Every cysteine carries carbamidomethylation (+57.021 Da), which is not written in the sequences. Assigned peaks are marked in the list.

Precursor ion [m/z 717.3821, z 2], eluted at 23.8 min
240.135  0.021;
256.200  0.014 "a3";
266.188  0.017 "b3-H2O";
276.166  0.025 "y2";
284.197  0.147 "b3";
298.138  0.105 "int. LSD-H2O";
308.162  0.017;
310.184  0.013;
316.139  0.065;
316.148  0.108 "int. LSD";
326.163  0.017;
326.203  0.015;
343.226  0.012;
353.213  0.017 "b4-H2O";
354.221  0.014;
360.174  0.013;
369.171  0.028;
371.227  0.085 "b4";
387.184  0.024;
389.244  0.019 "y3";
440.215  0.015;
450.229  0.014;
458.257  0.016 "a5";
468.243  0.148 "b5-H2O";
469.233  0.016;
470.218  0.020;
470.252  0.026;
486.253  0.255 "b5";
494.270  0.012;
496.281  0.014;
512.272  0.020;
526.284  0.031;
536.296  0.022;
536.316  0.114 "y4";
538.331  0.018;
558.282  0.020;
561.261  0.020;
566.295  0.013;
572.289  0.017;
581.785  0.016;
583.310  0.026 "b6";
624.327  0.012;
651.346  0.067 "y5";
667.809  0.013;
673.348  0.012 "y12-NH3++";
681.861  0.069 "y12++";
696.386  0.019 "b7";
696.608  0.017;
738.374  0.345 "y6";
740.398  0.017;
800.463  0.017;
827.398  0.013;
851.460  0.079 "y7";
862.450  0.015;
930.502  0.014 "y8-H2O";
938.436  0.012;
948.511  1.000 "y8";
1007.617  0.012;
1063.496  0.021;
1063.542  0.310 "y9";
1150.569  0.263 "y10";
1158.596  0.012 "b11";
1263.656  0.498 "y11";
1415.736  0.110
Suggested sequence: AVLSDPISDFLTR
Assignment confidence: high
Not ruled out: none
Molecular formula: C64H104N16O21
Precursor mass error: -4.6 ppm
Matched intensity: 83%
Protein match: Small ribosomal subunit protein uS8 (rpsH, B2UQM4)
Organism: Akkermansia muciniphila
Precursor neutral mass: 1432.750 Da

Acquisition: The specimen is from Akkermansia muciniphila ATCC BAA-835. Sample conditions: strain: ATCC BAA-835; treatment: monoculture; medium: BHI base medium; material: cell pellet; time: 24 h. Proteins were subjected to digestion with trypsin. The measurements were made on timsTOF Pro.